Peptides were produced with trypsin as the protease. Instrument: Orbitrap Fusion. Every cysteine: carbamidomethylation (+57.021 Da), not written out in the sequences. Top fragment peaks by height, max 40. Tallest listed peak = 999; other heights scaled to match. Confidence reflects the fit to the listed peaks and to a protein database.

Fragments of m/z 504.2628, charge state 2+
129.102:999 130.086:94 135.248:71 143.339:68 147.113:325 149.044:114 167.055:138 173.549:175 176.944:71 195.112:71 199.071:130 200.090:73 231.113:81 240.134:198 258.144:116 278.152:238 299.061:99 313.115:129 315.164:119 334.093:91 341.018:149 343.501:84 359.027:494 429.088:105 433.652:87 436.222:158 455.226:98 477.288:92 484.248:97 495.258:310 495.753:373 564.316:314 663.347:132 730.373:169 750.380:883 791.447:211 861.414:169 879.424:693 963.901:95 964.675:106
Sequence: KESGGLSAMK
Assignment confidence: confident, 99%
Modified residues: none; Formula: C41H74N12O15S; Theoretical neutral mass: 1006.5117 Da; Error: -0.7 ppm; Bond coverage: 6 of 9; Neutral mass: 1006.511 Da
Ion assignments: 129.102 -> y1-H2O, 750.380 -> y8, 879.424 -> y9, 495.753 -> parent-NH3^2+, 147.113 -> y1, 495.258 -> parent-H2O^2+, 278.152 -> y2, 240.134 -> b2-H2O, 861.414 -> b9, 730.373 -> b8, 436.222 -> y4, 663.347 -> y7, 315.164 -> SGGL internal, 258.144 -> b2, 130.086 -> y1-NH3